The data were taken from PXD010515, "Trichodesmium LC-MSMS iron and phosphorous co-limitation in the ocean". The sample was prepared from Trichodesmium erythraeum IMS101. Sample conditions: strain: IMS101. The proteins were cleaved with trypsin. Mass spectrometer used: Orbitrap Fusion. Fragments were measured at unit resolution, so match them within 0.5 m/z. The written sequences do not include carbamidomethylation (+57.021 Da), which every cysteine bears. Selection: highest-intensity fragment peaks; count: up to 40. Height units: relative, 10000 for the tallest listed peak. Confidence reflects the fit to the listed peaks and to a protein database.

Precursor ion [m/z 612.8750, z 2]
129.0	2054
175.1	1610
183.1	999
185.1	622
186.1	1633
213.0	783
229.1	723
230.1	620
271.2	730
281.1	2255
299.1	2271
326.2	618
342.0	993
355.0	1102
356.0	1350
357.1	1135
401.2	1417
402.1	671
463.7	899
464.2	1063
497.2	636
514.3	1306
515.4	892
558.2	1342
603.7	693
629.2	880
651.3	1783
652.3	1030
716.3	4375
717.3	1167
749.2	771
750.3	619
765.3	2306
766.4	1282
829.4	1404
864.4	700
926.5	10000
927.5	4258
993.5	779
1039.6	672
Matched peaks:
| m/z | ion |
|---|---|
| 175.1 | y1 +R |
| 402.1 | y3 +VQ |
| 558.2 | y5 +GV |
| 629.2 | y6 +A |
| 716.3 | y7 +S |
| 829.4 | y8 +I |
| 926.5 | y9 +P |
| 464.2 | y9(2+) |
| 1039.6 | y10 +L |
| 186.1 | b2 +GK |
| 299.1 | b3 +L |
| 281.1 | b3-H2O |
| 271.2 | a3 |
| 603.7 | parent-H2O(2+) |
| 717.3 | y7 M+1 |
| 927.5 | y9 M+1 |
Proposed peptide: GKLPISAGVVQR, 0.99
Modified residues: none; Theoretical neutral mass: 1223.7350 Da; Backbone bonds with an ion: 8 of 11; Protein match: Uncharacterized protein (Tery_3997, Q10XK4)